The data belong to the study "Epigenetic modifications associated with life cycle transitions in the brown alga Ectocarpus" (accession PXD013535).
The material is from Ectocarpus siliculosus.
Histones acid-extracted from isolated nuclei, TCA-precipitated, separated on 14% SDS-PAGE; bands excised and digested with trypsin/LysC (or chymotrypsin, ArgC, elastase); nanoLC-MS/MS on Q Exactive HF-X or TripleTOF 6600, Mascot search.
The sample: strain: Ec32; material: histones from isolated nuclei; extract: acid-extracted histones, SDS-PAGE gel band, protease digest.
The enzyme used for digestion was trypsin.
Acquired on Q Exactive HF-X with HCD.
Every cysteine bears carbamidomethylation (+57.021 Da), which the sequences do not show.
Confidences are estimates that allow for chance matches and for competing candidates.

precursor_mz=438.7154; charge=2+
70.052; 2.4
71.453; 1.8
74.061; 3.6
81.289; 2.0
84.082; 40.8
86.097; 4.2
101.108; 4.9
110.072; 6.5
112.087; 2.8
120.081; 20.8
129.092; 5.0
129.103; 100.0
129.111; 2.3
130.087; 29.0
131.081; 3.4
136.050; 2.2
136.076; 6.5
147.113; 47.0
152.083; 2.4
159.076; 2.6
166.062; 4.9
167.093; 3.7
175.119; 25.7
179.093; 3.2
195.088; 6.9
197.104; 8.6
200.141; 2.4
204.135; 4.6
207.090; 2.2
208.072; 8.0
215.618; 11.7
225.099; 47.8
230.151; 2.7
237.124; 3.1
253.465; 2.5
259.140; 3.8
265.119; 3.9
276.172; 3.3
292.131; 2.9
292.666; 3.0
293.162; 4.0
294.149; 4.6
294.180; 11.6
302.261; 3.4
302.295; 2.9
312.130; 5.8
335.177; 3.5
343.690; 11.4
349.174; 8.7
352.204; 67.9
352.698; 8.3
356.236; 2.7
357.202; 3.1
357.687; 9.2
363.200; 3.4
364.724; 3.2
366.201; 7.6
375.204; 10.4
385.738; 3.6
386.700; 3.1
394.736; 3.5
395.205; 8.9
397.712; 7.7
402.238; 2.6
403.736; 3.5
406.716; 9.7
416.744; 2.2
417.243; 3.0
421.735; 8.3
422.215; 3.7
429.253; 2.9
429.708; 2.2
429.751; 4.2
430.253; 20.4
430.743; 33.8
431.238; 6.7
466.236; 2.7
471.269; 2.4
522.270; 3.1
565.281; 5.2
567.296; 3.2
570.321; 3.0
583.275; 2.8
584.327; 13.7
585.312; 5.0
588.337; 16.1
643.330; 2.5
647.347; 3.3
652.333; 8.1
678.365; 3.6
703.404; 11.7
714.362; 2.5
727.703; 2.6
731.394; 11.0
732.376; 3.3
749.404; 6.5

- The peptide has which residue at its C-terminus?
  K, that is, lysine.

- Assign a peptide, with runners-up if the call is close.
  SHSVTAM[Oxidation]K (prob. 0.99)

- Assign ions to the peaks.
  74.061 is imm. T | 84.082 is imm. K-NH3 | 101.108 is imm. K | 110.072 is imm. H | 129.103 is y1-H2O | 130.087 is y1-NH3 | 147.113 is y1 | 197.104 is a2 | 207.090 is b2-H2O | 225.099 is b2 | 230.151 is y2-CH4SO | 294.149 is y2 | 312.130 is b3 | 363.200 is y7-CH4SO++ | 395.205 is y7++ | 402.238 is y4-CH4SO | 406.716 is p-CH4SO++ | 429.708 is p-H2O++ | 466.236 is y4 | 565.281 is b6-H2O | 583.275 is b6 | 588.337 is y6-CH4SO | 652.333 is y6

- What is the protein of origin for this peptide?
  Ribosomal protein S23, component of cytosolic 80S ribosome and 40S small subunit (Esi_0274_0035, D7FUM9), residues 93 to 100.

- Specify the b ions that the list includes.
  b2, b3 and b6.

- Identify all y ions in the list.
  y1, y2, y4, y6 and y7.

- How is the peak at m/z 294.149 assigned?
  That's y2 at m/z 294.149, in other words the last 2 residues (MK), charge 1+.